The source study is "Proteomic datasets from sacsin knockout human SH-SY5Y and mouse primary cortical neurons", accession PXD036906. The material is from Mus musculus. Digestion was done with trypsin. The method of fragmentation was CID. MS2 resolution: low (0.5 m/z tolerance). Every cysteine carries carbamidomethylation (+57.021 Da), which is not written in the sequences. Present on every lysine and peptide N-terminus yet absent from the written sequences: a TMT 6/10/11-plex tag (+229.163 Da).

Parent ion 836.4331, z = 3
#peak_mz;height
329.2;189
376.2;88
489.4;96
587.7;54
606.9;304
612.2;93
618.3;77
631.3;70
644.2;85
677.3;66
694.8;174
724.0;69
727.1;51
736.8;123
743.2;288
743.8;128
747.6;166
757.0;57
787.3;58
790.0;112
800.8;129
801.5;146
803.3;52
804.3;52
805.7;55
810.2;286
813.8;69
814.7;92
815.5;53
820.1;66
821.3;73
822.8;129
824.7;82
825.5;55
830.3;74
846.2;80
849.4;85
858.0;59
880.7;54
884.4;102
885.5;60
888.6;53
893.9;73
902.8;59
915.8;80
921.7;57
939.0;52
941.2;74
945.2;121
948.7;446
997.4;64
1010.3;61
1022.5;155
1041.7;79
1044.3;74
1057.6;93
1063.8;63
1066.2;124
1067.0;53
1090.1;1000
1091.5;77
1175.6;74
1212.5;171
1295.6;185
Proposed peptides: {"VPWPTPDLCPACHEEIK": "99%"}
Modified residues: only the fixed ones | Elemental formula: C107[13C]8H177N25[15N]2O31S2 | Error: +0.8 ppm | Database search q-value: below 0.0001 | Source protein: Sulfhydryl oxidase 2 (Qsox2, Q3TMX7) | Position in protein: 522-538 | Stretches of unproven order: P4-T5, L8-C9, P10-C12, H13-E14
Peak annotations:
ion	m/z
y16^2+	1090.1
y14^2+	948.7
y8^2+	606.9
y10^2+	743.2
b1	329.2
b9	1295.6
y15^3+	694.8
y8	1212.5
b7	1022.5
y11^2+	800.8
y5	884.4
y2	489.4
b3	612.2
b16-H2O^2+	1057.6
y1	376.2
y12^2+	849.4
y15^2+	1041.7
y3	618.3
y5 isotope	885.5
b12-H2O^2+	803.3